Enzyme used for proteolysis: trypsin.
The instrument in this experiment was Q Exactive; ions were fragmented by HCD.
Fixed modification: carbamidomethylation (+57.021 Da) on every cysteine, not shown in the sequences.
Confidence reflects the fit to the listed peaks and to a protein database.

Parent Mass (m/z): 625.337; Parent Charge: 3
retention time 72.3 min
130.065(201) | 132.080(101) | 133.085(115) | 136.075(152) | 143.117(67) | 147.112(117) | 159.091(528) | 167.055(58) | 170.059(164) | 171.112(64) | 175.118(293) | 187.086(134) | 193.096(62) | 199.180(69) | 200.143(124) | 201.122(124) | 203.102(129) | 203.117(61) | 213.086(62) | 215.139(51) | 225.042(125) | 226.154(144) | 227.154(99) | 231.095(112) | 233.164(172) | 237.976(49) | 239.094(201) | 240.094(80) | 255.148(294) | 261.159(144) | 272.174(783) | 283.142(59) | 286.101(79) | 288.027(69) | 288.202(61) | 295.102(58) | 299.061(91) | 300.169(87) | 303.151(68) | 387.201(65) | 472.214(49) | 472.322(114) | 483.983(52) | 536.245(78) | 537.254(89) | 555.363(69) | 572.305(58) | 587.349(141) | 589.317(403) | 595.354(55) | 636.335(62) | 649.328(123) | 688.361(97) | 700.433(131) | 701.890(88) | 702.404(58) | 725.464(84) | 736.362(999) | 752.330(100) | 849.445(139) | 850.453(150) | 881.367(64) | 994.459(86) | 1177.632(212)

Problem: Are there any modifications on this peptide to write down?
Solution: Negative.

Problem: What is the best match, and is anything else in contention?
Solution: LGWDPKPGEGHLDALLR
Probability: 0.99
Also possible: none found

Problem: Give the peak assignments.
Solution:
- 143.117: a2+
- 159.091: Imm-W
- 171.112: b2+
- 175.118: y1+
- 288.202: y2+
- 472.214: b4+
- 472.322: y4+
- 587.349: y5+
- 589.317: y11++
- 700.433: y6+
- 701.890: y13++
- 1177.632: y11+

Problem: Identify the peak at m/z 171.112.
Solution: m/z 171.112 is assigned as b2+, that is, the first 2 residues (LG), charge 1+.

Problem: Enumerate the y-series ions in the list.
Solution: y1, y2, y4, y5, y6, y11 and y13.

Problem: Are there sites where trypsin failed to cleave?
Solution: None present.

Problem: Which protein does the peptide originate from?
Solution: Puromycin-sensitive aminopeptidase (NPEPPS, P55786), residues 690 to 706.